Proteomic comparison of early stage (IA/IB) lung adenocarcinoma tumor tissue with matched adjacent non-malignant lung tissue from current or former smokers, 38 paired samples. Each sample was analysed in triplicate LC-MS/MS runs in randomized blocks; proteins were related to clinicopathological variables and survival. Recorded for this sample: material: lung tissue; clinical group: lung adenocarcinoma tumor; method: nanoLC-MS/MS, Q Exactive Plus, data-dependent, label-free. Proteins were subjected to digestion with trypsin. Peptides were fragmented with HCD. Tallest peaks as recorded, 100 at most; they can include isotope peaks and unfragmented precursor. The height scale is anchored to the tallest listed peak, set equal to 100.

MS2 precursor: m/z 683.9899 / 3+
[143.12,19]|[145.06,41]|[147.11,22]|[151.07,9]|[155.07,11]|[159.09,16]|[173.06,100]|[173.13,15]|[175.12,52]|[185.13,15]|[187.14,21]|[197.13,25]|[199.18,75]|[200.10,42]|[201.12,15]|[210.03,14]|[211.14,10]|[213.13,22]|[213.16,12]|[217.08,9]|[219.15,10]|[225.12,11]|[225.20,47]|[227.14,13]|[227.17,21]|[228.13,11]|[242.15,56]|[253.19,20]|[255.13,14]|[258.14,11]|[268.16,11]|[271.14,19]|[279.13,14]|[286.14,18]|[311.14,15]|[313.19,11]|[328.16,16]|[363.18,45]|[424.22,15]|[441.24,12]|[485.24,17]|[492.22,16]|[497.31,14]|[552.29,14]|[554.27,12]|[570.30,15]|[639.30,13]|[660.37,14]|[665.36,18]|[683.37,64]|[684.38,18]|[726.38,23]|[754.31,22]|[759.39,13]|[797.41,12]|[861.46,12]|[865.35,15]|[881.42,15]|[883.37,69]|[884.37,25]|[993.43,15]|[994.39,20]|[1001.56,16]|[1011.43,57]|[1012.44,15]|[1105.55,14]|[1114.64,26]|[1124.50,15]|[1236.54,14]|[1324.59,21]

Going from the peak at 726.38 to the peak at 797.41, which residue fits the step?
The residue mass of alanine (A) is 71.04, which matches the gap of 71.03.

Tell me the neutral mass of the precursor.
The expression (m/z − 1.00728) × 3 evaluates to 2048.948 Da.

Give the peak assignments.
147.11  y1 +K
363.18  y3 +SE
492.22  y4 +E
639.30  y5 +F
754.31  y6 +D
883.37  y7 +E
1011.43  y8 +Q
1124.50  y9 +L
1324.59  y11 +AE
173.06  b1 +(carb)-E
286.14  b2 +L
485.24  b4 +QA
726.38  b6 +QI
797.41  b7 +A
865.35  y7-H2O
993.43  y8-H2O
994.39  y8-NH3
1236.54  y10-NH3
145.06  a1
258.14  a2
313.19  LQA internal
328.16  QAQ internal
441.24  LQAQ internal
884.37  y7 13C

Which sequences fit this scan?
(carb)-ELQAQIAELQEDFESEK - near certain

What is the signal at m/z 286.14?
That peak, m/z 286.14, is b2: the first 2 residues (EL), charge 1+.

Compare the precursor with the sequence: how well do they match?
Error -2.9 ppm vs. calculated m/z 683.9919.